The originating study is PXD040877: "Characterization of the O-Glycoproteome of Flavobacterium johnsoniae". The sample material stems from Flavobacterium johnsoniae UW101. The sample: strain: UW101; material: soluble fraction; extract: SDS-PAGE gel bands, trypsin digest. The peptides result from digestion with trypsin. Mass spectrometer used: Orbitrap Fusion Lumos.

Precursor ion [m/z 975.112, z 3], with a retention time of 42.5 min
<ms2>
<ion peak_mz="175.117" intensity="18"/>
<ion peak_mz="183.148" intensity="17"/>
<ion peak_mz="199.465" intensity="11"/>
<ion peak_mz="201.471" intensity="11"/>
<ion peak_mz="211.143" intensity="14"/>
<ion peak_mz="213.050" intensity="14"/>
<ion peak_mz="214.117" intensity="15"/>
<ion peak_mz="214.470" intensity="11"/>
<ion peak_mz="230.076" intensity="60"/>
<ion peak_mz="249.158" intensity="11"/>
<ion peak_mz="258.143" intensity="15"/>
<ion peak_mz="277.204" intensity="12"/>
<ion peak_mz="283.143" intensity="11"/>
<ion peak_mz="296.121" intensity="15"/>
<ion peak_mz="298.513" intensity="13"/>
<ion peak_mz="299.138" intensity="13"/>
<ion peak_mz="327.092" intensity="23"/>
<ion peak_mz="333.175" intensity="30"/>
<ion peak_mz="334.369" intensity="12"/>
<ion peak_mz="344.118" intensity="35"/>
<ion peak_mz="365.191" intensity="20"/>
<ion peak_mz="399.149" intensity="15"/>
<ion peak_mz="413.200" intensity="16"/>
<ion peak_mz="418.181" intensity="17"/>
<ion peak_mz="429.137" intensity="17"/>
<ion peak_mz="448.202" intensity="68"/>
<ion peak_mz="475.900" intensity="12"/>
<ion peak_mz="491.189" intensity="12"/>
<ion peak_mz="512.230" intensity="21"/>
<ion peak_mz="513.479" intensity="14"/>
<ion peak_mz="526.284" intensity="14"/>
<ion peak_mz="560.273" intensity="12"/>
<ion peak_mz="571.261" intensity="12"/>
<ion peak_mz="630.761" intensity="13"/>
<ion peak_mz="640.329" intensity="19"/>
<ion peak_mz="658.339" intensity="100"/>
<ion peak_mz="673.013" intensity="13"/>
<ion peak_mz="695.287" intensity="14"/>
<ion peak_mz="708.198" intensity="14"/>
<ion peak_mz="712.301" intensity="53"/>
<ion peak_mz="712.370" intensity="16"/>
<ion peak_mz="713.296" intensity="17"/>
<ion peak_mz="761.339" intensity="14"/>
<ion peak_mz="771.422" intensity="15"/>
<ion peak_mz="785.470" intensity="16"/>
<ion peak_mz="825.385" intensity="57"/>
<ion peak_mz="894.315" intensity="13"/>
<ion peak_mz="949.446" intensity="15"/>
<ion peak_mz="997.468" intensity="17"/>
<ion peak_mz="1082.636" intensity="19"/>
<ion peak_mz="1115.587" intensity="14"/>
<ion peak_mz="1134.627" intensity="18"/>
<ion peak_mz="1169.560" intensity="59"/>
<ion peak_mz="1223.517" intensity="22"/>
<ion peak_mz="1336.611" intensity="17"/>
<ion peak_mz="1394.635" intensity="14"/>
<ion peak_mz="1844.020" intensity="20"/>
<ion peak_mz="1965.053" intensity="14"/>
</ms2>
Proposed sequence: DNNFYYIPNSHFEIPEGDIPLN[Deamidated]GEK
Est. probability: 0.90
Modified residues: deamidation on N22 | Calculated mass: 2922.3348 Da | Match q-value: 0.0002 | Source protein: Candidate alpha-glycosidase Glycoside hydrolase family 13 (Fjoh_2593, A5FGP4) | Protein positions: 186-210 | Protein's organism: Flavobacterium johnsoniae | Neutral mass: 2922.314 Da | Residues whose order the peaks leave open: D1-N2, Y5-I7, P8-I14, P15-D18, P20-L21, G23-K25
Assignments: y6 658.339, y4 448.202, b2 230.076, y11 1169.560, PNSHFE internal 712.301, b3 344.118, y3 333.175, b3-17 327.092, PEGDI internal 512.230, y6-18 640.329, y18^2 997.468, y7 771.422, PEGD internal 399.149, y2-18 258.143, b2-17 213.050, b4 491.189